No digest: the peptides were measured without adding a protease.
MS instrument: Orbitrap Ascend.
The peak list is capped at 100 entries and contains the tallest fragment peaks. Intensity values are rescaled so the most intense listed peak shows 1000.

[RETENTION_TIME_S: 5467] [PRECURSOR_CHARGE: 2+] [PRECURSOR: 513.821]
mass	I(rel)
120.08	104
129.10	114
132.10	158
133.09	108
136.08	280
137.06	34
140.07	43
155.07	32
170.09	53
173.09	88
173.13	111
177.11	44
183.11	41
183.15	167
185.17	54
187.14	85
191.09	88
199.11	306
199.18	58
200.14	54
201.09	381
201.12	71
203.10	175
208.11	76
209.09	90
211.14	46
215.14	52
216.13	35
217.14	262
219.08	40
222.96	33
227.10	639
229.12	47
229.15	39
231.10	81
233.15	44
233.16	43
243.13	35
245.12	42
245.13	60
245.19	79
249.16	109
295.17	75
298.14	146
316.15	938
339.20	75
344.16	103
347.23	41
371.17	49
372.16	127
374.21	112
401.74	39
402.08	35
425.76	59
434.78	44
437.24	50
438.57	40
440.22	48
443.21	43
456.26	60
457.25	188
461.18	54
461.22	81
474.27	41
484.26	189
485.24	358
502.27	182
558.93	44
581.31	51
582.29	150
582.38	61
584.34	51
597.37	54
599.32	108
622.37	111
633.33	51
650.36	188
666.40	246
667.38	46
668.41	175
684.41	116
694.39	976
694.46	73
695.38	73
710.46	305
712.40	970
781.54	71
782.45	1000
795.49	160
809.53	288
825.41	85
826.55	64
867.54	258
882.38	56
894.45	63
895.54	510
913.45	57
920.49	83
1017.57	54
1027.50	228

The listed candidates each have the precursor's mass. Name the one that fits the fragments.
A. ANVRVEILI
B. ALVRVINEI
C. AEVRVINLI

C, sequence AEVRVINLI. Matching b and y ions: 4 for A, 2 for B and 8 for C.

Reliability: secure, 98%
Peak labels: 132.10 y1 | 173.09 a2 | 201.09 b2 | 245.19 y2 | 456.26 b4 | 668.41 b6 | 710.46 y6-NH3 | 782.45 b7 | 809.53 y7-NH3 | 826.55 y7 | 867.54 a8 | 895.54 b8